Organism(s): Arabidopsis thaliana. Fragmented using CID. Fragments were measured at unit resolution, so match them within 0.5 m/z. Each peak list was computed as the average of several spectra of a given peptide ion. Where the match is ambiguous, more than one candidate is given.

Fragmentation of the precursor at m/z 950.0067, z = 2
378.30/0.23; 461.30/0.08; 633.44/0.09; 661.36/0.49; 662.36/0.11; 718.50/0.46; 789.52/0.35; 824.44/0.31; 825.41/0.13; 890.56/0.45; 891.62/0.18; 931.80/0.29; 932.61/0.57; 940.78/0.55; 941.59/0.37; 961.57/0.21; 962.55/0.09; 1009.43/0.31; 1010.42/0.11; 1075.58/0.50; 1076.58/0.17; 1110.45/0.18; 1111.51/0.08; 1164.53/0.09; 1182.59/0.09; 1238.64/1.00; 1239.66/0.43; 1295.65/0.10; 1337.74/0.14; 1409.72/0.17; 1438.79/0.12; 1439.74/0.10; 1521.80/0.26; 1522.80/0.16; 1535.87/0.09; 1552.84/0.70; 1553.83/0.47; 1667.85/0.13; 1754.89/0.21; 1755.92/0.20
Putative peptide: (+144.10)-SNN(+0.98)TVYNATAGGIISK(+144.10) (50%) or (+144.10)-SN(+0.98)NTVYNATAGGIISK(+144.10) (45%)
Taxon: Arabidopsis thaliana
Annotated peaks (top candidate): y2 (378.30), y6 (718.50), y7 (789.52), y8 (890.56), y9 (961.57), y10 (1075.58), y11 (1238.64), y12 (1337.74), y13 (1438.79), y14 (1553.83), y15 (1667.85), b3 (461.30), b6 (824.44), b8 (1009.43), b9 (1110.45), b12 (1295.65), b14 (1521.80), y14-H2O (1535.87), b10-NH3 (1164.53), a5 (633.44), b5 or y5 (661.36), precursor-H2O^2 (940.78), b6 13C (825.41), y8 13C (891.62), y9 13C (962.55), b8 13C (1010.42), y10 13C (1076.58), b9 13C (1111.51), y11 13C (1239.66), y13 13C (1439.74), b14 13C (1522.80)